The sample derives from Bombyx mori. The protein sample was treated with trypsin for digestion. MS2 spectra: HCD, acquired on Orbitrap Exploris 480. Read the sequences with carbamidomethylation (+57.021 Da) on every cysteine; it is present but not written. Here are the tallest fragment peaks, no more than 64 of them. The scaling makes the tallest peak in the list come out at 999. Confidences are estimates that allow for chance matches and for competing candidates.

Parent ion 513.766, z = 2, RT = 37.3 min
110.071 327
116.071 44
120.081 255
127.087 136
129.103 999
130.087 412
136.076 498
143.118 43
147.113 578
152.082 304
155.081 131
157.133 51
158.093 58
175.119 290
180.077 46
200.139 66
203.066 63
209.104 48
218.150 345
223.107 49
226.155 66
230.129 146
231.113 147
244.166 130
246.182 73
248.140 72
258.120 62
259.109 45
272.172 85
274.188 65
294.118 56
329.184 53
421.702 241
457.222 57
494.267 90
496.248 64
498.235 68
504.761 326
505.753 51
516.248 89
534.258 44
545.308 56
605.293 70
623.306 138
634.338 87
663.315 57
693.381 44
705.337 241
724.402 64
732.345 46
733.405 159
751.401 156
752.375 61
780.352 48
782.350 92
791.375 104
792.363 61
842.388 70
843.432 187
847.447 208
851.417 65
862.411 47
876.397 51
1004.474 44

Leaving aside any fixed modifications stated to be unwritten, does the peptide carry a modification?
The answer is no.

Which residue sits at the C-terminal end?
K, lysine.

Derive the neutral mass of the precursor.
1025.517 Da = 2 × (m/z − 1.00728).

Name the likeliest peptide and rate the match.
#1 QFKEFEAK (99%)

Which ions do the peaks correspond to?
| m/z | ion |
|---|---|
| 120.081 | immonium F |
| 129.103 | y1-H2O |
| 130.087 | y1-NH3 |
| 147.113 | y1 |
| 200.139 | y2-H2O |
| 218.150 | y2 |
| 248.140 | a2 |
| 259.109 | b2-NH3 |
| 329.184 | y3-H2O |
| 494.267 | y4 |
| 504.761 | prec-H2O²⁺ |
| 516.248 | b4-NH3 |
| 534.258 | internal-KEFE |
| 605.293 | y5-H2O |
| 623.306 | y5 |
| 663.315 | b5-NH3 |
| 751.401 | y6 |
| 791.375 | b6-H2O |
| 792.363 | b6-NH3 |
| 862.411 | b7-H2O |